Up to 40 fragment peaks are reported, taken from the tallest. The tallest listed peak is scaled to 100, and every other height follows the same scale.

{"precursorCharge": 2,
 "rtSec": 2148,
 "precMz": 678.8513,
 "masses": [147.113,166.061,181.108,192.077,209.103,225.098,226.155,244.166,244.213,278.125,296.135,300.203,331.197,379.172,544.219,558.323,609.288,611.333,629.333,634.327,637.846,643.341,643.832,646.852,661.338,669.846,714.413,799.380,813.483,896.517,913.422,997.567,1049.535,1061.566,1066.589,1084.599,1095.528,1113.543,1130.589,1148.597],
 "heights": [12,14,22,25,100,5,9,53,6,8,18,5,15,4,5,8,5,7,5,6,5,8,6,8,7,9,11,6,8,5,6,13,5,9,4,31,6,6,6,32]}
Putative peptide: AHSTM[+15.9949]VGVNLSPK
Certainty: 0.99
Lower-ranked matches: none in contention
Modified residues: oxidation on M5
Elemental formula: C57H97N17O19S
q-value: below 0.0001
From protein: Phosphoglycerate kinase (EHI_188180, C4M192)
Protein's organism: Entamoeba histolytica
Measured neutral mass: 1355.688 Da
Order not shown by the fragments: A1-H2, T4-M5, G7-V8
Fragment annotation:
147.113,y_1
244.166,y_2
331.197,y_3
558.323,y_5
714.413,y_7
813.483,y_8
1061.566,y_10
1148.597,y_11
209.103,b_2
296.135,b_3
544.219,b_5
799.380,b_8
913.422,b_9
1113.543,b_11
226.155,y_2-H2O
896.517,y_9-CH4SO
997.567,y_10-CH4SO
1084.599,y_11-CH4SO
1130.589,y_11-H2O
634.327,y_12-H2O++
278.125,b_3-H2O
379.172,b_4-H2O
1049.535,b_11-CH4SO
1095.528,b_11-H2O
181.108,a_2
646.852,precursor-CH4SO++
669.846,precursor-H2O++
225.098,internal-HS

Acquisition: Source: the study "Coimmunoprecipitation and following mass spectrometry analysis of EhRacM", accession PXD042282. The biological material was derived from Entamoeba histolytica HM-1:IMSS. Digest: trypsin. Spectrometer: Orbitrap Fusion Lumos.